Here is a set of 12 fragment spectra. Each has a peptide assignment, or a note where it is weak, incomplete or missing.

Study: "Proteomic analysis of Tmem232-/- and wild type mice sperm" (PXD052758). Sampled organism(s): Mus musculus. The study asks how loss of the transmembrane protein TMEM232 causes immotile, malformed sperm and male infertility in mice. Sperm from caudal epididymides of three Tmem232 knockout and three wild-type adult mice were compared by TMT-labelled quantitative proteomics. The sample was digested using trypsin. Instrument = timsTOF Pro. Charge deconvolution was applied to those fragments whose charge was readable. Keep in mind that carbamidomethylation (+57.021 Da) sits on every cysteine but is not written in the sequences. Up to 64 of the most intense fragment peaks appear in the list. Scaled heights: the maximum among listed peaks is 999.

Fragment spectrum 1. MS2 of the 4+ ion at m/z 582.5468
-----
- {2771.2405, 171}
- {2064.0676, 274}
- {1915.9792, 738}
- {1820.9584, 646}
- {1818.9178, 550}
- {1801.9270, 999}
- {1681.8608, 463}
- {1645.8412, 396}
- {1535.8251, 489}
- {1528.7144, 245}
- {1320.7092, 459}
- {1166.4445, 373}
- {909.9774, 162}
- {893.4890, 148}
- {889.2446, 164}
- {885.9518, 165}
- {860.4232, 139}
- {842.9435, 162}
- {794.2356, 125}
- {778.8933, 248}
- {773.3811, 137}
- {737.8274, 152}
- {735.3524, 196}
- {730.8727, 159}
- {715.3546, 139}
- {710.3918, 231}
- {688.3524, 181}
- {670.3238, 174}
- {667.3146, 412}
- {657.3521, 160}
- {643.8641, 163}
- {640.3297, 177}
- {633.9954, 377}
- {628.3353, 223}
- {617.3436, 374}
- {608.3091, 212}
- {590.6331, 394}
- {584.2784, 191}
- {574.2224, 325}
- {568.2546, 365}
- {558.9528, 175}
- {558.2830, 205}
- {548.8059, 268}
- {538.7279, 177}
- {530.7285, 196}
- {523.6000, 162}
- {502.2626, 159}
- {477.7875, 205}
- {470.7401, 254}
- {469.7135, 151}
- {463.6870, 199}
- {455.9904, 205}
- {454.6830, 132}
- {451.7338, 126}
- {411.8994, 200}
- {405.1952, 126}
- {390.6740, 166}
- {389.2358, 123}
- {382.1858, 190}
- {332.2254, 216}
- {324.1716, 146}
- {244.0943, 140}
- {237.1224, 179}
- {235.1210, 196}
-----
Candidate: TYFPHFDVSHGSAQVKGHGKK
Reliability: highly likely, 90%
Molecular formula: C106H155N31O29
Fragment ions:
- 237.1224: a(2)
- 332.2254: y(3)
- 382.1858: internal FPH
- 411.8994: y(12)^3
- 548.8059: y(11)^2
- 617.3436: y(12)^2
- 688.3524: y(19)^3
- 710.3918: y(14)^2
- 909.9774: y(17)^2
- 1320.7092: y(13)
- 1681.8608: y(16)
- 1801.9270: y(17)-NH3
- 1818.9178: y(17)
- 1915.9792: y(18)

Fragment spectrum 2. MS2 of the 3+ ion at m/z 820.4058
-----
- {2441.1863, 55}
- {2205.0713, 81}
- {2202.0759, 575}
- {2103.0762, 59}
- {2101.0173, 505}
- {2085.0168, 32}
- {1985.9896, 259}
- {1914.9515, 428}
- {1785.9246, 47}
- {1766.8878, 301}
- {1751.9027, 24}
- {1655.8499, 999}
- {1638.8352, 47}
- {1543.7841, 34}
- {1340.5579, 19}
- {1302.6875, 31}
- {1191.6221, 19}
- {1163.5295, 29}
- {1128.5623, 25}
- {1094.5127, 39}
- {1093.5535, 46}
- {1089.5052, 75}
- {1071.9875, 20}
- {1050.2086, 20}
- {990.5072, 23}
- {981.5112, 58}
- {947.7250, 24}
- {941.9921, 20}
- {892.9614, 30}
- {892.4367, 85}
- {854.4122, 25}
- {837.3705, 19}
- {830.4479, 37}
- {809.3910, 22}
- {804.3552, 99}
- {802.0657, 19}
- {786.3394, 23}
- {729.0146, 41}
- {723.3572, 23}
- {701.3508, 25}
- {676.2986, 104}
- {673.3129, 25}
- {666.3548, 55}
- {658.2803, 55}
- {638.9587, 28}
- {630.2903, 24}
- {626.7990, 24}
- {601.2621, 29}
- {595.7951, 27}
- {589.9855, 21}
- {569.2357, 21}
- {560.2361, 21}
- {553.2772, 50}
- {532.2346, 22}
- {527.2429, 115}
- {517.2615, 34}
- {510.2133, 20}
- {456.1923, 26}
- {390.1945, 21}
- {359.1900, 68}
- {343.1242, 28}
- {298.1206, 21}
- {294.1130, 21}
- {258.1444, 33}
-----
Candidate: GSITDAMQPQQLHASEVLSSGFR
Reliability: highly likely, 90%
Molecular formula: C104H167N31O36S | Taxon: Mus musculus
Fragment ions:
- 258.1444: b(3)
- 359.1900: b(4)
- 527.2429: b(6)-H2O
- 553.2772: y(5)
- 658.2803: b(7)-H2O
- 666.3548: y(6)
- 676.2986: b(7)
- 786.3394: b(8)-H2O
- 804.3552: b(8)
- 981.5112: y(9)
- 1302.6875: y(12)
- 1638.8352: y(15)-NH3
- 1655.8499: y(15)
- 1766.8878: y(16)-NH3
- 1914.9515: y(17)
- 1985.9896: y(18)
- 2101.0173: y(19)
- 2202.0759: y(20)

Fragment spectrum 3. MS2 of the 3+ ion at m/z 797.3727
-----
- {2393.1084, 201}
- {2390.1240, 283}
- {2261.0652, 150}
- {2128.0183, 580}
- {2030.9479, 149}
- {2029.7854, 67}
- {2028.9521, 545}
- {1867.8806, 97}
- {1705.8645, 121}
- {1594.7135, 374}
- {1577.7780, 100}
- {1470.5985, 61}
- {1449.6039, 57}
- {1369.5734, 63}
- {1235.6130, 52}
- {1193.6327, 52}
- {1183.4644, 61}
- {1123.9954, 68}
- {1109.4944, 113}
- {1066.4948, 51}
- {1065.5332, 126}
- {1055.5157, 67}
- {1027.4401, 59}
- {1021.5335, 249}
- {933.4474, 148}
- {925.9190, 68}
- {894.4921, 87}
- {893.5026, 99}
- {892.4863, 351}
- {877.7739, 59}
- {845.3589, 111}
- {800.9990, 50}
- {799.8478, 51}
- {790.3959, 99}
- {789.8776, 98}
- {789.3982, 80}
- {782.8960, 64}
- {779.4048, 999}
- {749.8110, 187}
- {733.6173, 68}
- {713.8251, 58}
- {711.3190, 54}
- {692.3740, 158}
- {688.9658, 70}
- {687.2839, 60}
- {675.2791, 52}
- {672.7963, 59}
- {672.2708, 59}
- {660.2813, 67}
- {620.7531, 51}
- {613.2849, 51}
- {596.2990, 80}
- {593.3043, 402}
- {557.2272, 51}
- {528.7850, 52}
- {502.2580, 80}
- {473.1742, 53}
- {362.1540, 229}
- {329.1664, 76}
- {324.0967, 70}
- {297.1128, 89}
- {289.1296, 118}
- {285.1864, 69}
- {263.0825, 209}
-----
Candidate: MMVYCKPSGEWEISVSCAKK
Reliability: almost certain, 99%
Molecular formula: C103H164N26O31S4
Fragment ions:
- 362.1540: b(3)
- 502.2580: y(9)-H2O^2
- 593.3043: y(5)
- 692.3740: y(6)
- 749.8110: b(12)^2
- 779.4048: y(7)
- 892.4863: y(8)
- 933.4474: y(16)^2
- 1021.5335: y(9)
- 1055.5157: y(18)-H2O^2
- 1369.5734: b(11)
- 1577.7780: y(14)
- 1705.8645: y(15)
- 2028.9521: y(17)
- 2128.0183: y(18)

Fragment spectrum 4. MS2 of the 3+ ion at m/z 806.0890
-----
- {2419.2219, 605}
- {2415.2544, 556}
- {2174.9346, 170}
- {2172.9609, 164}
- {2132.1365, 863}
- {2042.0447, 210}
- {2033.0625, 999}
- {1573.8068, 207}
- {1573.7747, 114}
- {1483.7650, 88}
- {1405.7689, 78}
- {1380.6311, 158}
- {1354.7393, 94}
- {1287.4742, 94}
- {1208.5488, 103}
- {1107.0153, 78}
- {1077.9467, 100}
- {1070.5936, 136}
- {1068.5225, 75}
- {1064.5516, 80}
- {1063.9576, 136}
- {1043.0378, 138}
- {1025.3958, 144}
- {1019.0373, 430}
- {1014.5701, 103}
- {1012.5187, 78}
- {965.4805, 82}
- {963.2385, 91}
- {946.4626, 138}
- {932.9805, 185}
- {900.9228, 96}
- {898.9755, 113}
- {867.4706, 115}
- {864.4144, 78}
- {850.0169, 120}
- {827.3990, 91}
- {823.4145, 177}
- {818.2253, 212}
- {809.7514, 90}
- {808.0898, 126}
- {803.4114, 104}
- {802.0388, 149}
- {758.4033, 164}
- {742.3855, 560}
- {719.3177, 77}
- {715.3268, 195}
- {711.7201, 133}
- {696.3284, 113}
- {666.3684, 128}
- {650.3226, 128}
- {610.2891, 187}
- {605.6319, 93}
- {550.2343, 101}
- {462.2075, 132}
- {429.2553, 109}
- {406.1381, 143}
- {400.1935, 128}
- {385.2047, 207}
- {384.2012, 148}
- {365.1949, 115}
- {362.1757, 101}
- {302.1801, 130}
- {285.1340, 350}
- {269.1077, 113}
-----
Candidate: FHVPAMQTVHQALLTLYAYGR
Reliability: highly likely, 90%
Molecular formula: C112H170N30O28S | Taxon: Mus musculus
Fragment ions:
- 285.1340: b(2)
- 365.1949: internal VHQ
- 384.2012: b(3)
- 742.3855: y(6)
- 867.4706: y(15)^2
- 932.9805: y(16)^2
- 1405.7689: y(12)
- 1573.8068: b(14)
- 2033.0625: y(18)
- 2132.1365: y(19)

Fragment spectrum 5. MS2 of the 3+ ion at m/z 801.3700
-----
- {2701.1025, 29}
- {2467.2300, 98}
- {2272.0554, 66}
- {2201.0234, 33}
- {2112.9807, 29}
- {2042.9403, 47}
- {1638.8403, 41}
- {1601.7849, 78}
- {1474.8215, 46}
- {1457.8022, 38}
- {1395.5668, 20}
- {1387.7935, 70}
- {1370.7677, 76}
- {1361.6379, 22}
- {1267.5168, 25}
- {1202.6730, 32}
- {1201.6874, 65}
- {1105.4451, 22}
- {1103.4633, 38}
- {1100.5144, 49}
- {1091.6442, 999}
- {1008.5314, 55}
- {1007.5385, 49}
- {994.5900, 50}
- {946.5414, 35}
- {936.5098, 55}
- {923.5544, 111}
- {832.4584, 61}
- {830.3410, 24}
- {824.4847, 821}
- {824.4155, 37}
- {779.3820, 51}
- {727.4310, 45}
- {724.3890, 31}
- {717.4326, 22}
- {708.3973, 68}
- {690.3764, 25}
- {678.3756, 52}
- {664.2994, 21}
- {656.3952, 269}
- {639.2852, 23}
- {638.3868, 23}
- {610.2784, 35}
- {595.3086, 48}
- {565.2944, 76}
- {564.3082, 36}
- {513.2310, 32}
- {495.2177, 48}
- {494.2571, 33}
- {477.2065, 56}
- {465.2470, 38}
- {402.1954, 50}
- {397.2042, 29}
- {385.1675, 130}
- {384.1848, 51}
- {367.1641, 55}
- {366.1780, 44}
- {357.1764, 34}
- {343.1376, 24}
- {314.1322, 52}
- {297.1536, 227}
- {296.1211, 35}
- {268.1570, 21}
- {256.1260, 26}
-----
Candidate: MASASQGHFDAYEALDLTEFAK
Reliability: highly likely, 90%
Molecular formula: C106H156N26O36S
Fragment ions:
- 343.1376: b(4)-H2O
- 494.2571: y(4)
- 595.3086: y(5)
- 690.3764: y(6)-H2O
- 708.3973: y(6)
- 936.5098: y(8)
- 1007.5385: y(9)
- 1100.5144: y(20)^2
- 1103.4633: b(11)
- 1395.5668: b(13)
- 2112.9807: y(19)

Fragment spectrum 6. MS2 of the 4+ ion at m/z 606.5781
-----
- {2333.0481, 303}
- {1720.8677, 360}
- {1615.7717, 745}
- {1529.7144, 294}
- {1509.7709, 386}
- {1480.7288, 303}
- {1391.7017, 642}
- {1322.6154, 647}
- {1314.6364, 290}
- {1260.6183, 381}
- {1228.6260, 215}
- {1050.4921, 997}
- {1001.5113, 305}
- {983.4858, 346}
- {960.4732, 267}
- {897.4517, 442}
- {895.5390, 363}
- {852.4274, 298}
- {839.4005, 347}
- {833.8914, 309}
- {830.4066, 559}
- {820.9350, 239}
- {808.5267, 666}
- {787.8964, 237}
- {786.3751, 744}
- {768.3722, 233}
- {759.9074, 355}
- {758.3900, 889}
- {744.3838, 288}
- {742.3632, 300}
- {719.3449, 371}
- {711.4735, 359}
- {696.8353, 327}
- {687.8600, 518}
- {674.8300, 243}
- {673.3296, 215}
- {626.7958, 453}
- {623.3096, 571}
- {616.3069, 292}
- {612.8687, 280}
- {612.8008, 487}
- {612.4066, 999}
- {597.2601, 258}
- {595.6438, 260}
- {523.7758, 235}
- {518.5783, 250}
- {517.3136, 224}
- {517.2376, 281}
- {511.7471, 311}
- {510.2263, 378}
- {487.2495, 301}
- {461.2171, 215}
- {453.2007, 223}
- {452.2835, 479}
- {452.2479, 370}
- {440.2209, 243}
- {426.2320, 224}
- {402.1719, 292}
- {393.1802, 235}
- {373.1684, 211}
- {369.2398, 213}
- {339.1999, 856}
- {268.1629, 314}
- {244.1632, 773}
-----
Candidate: YLDKEHYTLIDHSPVAAILPK
Reliability: highly likely, 90%
Molecular formula: C113H175N27O32 | Taxon: Mus musculus
Fragment ions:
- 244.1632: y(2)
- 268.1629: internal PVA
- 339.1999: internal PVAA
- 373.1684: internal DKE
- 452.2835: internal PVAAI
- 510.2263: internal DKEH
- 517.2376: b(8)-NH3^2
- 612.4066: y(6)
- 711.4735: y(7)
- 768.3722: b(6)-H2O
- 786.3751: b(6)
- 808.5267: y(8)
- 897.4517: b(15)-H2O^2
- 1050.4921: b(8)
- 1615.7717: b(13)

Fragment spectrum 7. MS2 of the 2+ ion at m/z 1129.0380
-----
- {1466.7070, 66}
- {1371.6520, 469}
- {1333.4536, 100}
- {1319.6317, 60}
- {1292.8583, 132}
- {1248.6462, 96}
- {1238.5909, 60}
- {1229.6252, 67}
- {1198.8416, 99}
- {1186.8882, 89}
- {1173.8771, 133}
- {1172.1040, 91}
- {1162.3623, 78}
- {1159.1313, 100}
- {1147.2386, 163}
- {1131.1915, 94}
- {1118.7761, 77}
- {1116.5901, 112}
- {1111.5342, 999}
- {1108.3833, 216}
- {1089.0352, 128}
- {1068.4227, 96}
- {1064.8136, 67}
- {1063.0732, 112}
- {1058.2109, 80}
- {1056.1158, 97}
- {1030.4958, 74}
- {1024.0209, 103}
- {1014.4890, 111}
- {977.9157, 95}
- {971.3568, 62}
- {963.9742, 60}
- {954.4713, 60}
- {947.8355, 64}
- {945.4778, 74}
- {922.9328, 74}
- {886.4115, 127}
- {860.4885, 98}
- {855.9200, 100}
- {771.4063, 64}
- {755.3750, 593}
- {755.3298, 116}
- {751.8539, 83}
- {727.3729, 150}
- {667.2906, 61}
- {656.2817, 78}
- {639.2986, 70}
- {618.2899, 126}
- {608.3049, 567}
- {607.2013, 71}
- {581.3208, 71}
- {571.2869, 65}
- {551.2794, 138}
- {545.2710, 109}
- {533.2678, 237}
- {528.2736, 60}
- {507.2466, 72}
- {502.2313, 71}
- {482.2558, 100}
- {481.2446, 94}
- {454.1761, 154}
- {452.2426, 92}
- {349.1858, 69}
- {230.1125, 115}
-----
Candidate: (-17.03)-QGPLTAGFMPYPPYPACPPGR
Reliability: highly likely, 90%
Molecular formula: C105H149N25O27S2 | Taxon: Mus musculus
Fragment ions:
- 230.1125: internal TAG
- 533.2678: b(6)-H2O
- 551.2794: b(6)
- 608.3049: b(7)
- 618.2899: internal PYPPY
- 727.3729: a(8)
- 751.8539: y(13)^2
- 755.3750: b(8)
- 886.4115: b(9)
- 1014.4890: y(9)
- 1111.5342: y(10)
- 1371.6520: y(12)

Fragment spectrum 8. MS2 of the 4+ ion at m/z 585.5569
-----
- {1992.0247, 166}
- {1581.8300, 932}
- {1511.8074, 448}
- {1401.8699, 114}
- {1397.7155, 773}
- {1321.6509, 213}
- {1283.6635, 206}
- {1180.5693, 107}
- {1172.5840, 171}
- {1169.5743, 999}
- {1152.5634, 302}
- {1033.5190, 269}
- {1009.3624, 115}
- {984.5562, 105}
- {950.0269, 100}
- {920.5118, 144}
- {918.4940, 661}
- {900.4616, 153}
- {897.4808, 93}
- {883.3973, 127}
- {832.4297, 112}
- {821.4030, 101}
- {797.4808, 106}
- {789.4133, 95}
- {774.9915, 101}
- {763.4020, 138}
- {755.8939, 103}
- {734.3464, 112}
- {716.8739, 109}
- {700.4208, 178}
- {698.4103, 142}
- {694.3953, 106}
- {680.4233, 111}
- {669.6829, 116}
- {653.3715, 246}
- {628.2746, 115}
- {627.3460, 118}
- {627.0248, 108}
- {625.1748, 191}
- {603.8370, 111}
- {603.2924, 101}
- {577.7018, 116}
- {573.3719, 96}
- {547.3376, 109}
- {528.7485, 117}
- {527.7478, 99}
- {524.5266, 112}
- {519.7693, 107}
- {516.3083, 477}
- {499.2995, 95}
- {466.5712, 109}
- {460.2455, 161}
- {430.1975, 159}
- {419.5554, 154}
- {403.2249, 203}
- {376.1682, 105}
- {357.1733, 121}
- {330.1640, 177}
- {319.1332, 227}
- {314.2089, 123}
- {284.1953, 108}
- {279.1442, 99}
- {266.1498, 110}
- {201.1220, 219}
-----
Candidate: DITDTLVAINIHDGAHHLDLR
Reliability: almost certain, 99%
Molecular formula: C101H163N31O33 | Taxon: Mus musculus
Fragment ions:
- 201.1220: a(2)
- 284.1953: internal LVA
- 314.2089: internal TLV
- 330.1640: b(3)
- 403.2249: y(3)
- 466.5712: y(12)^3
- 516.3083: y(4)
- 653.3715: y(5)
- 755.8939: y(13)^2
- 832.4297: y(15)-NH3^2
- 897.4808: y(16)^2
- 918.4940: y(8)
- 1033.5190: y(9)
- 1152.5634: y(10)-H2O
- 1283.6635: y(11)
- 1397.7155: y(12)
- 1581.8300: y(14)
- 1992.0247: y(18)-H2O

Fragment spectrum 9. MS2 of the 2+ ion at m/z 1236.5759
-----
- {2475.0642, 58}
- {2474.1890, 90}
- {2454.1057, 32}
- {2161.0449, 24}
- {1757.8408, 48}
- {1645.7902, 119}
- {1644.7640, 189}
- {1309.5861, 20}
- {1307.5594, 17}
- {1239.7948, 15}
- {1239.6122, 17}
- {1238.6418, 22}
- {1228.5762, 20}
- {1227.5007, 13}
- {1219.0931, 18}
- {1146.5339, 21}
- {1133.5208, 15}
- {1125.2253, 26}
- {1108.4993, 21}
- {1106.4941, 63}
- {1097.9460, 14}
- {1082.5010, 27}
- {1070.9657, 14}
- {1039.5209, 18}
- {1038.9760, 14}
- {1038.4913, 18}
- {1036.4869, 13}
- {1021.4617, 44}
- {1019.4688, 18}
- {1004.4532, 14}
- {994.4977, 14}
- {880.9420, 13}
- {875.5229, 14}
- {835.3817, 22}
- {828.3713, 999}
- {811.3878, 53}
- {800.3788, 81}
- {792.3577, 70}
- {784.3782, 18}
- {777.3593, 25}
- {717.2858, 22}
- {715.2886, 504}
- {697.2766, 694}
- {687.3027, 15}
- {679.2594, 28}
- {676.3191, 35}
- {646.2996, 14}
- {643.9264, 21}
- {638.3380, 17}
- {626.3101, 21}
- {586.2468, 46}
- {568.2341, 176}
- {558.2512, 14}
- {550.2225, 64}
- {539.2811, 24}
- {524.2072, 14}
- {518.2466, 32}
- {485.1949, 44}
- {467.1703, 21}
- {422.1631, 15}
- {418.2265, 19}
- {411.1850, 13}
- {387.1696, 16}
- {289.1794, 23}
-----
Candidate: (-17.03)-QAQSSTEIPLQAESGQGTEEEAAK
Reliability: highly likely, 90%
Molecular formula: C101H162N28O44 | Taxon: Mus musculus
Fragment ions:
- 418.2265: y(4)
- 485.1949: b(5)
- 539.2811: internal PLQAE
- 558.2512: a(6)
- 568.2341: b(6)-H2O
- 586.2468: b(6)
- 626.3101: internal PLQAES
- 676.3191: y(6)
- 697.2766: b(7)-H2O
- 715.2886: b(7)
- 777.3593: y(7)
- 800.3788: a(8)
- 828.3713: b(8)
- 1019.4688: y(10)
- 1038.4913: b(10)
- 1106.4941: y(11)
- 1644.7640: y(16)
- 1757.8408: y(17)

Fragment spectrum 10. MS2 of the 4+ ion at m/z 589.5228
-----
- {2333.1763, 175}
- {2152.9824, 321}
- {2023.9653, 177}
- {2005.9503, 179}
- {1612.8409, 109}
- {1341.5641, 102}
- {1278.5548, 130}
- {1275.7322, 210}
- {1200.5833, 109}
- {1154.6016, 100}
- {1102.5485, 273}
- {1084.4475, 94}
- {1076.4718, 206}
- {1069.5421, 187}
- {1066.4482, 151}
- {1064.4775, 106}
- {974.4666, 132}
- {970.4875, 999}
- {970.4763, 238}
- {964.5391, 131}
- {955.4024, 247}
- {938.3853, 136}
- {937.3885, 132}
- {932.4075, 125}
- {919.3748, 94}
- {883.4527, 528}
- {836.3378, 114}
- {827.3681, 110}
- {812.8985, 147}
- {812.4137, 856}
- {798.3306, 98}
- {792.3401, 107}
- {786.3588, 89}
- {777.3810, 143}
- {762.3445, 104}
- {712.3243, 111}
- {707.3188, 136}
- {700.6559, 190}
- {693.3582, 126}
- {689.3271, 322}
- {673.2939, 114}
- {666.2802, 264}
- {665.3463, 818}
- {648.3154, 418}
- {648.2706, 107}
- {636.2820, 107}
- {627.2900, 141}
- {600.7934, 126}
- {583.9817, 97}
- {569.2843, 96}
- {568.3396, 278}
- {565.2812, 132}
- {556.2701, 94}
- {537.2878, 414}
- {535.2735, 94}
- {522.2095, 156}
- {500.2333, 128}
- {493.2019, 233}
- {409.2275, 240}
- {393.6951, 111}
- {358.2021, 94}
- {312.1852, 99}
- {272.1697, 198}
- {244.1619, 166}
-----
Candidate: AMEEGVNHMWTVSAFQQHPR
Reliability: almost certain, 99%
Molecular formula: C102H151N31O30S2 | Taxon: Mus musculus
Fragment ions:
- 272.1697: y(2)
- 409.2275: y(3)
- 535.2735: y(9)^2
- 537.2878: y(4)
- 648.3154: y(5)-NH3
- 665.3463: y(5)
- 812.4137: y(6)
- 812.8985: y(13)^2
- 883.4527: y(7)
- 970.4875: y(8)
- 1069.5421: y(9)
- 2005.9503: y(17)-H2O
- 2023.9653: y(17)
- 2152.9824: y(18)

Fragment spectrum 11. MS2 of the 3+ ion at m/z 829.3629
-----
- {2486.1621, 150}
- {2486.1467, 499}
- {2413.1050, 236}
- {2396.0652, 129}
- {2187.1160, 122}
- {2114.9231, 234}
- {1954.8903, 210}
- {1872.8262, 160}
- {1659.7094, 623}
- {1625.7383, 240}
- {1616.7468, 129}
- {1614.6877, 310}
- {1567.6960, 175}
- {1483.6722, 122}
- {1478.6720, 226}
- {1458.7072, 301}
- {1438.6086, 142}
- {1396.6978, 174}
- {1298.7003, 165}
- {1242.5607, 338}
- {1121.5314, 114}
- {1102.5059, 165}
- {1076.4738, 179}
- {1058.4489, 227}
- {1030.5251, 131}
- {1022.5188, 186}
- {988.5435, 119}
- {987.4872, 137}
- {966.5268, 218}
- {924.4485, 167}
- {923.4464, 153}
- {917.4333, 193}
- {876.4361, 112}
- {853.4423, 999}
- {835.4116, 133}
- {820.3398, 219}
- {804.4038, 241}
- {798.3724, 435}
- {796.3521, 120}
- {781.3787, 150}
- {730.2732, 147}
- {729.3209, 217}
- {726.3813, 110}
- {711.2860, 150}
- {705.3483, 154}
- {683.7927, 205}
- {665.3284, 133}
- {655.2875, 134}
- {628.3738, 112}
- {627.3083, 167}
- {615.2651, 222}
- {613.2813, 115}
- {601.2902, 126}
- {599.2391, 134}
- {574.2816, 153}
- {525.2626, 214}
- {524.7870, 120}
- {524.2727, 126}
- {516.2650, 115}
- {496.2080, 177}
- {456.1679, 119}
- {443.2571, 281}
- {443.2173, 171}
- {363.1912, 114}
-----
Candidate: NEQCSELFIGGAEESHSLCYR
Reliability: about even, 60%
Fragment ions:
- 1478.6720: y(13)
- 1625.7383: y(14)
- 1954.8903: y(17)
- 2114.9231: y(18)

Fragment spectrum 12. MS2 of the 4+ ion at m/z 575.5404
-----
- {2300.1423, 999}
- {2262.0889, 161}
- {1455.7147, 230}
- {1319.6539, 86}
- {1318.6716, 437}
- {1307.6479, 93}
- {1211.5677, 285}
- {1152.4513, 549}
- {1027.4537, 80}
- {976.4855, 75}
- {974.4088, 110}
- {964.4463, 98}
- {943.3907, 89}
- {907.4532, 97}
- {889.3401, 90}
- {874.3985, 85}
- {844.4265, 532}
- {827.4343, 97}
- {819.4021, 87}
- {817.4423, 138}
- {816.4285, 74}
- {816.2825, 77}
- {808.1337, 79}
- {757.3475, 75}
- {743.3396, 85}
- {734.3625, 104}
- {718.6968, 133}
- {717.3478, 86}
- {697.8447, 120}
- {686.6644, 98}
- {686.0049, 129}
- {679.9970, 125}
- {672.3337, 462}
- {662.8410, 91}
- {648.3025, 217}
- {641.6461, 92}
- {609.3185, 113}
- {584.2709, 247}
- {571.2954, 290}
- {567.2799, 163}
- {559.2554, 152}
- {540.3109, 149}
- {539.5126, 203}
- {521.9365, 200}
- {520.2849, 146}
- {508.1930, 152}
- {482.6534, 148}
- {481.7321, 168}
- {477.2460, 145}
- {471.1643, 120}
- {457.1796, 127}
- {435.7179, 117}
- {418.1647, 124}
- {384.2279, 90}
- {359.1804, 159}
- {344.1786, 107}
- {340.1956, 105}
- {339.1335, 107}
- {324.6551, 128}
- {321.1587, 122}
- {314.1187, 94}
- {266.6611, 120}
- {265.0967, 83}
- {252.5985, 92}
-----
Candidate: QRYEAPVHTEIKECEGKPK
Reliability: almost certain, 99%
Molecular formula: C99H159N29O32S | Taxon: Mus musculus
Fragment ions:
- 324.6551: b(5)^2
- 344.1786: internal TEI
- 540.3109: y(5)-H2O
- 559.2554: b(4)-H2O
- 571.2954: precursor-NH3^4
- 609.3185: y(10)^2
- 648.3025: b(5)
- 662.8410: b(11)^2
- 672.3337: y(17)^3
- 686.0049: b(17)^3
- 816.4285: a(7)
- 844.4265: b(7)
- 964.4463: b(16)^2
- 1211.5677: b(10)
- 1307.6479: b(11)-NH3
- 1318.6716: y(11)
- 1455.7147: y(12)